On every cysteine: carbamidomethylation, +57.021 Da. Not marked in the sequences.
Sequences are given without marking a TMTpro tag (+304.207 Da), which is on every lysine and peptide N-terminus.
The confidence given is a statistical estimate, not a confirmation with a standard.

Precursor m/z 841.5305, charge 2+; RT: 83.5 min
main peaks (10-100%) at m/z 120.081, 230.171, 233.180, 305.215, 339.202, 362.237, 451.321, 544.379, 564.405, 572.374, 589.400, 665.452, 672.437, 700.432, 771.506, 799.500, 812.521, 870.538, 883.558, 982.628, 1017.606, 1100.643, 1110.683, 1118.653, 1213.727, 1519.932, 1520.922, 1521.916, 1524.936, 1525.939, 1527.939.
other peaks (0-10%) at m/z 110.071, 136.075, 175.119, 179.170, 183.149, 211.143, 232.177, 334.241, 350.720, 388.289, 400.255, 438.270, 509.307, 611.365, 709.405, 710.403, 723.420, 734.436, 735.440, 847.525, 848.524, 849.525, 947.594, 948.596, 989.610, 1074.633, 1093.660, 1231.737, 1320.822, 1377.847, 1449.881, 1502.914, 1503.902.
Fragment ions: y1 +K at 451.321; y2 +I at 564.405; y3 +T at 665.452; y4 +F at 812.521; y5 +A at 883.558; y6 +V at 982.628; y7 +Q at 1110.683; y9 +PL at 1320.822; b1 +G at 362.237; b3 +PL at 572.374; b4 +Q at 700.432; b5 +V at 799.500; b6 +A at 870.538; b7 +F at 1017.606; b8 +T at 1118.653; b9 +I at 1231.737; y7-NH3 at 1093.660; b8-H2O at 1100.643; b9-H2O at 1213.727; a1 at 334.241; a3 at 544.379; a4 at 672.437; a5 at 771.506; a7 at 989.610; internal-PL-CO at 183.149; internal-PL at 211.143; internal-PLQ at 339.202; internal-PLQV at 438.270; internal-PLQVA at 509.307; F immonium at 120.081; whole tag at 305.215
Match: GPLQVAFTIK
Confidence in the match: near certain, 99%
Mods: only the fixed ones
Elemental formula: C67[13C]14H134N14[15N]4O19
Monoisotopic mass: 1681.0424 Da
Precursor mass error: +2.4 ppm
Intensity explained: 72%
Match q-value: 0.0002
Protein match: NADPH:adrenodoxin oxidoreductase, mitochondrial (FDXR, P22570)
Residues: 230-239
Measured neutral mass: 1681.046 Da

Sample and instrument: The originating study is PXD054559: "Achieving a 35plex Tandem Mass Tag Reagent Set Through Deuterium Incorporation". The origin of the sample is Homo sapiens. Sample details: material: cells. Digestion: trypsin. Precursor fragmentation: HCD.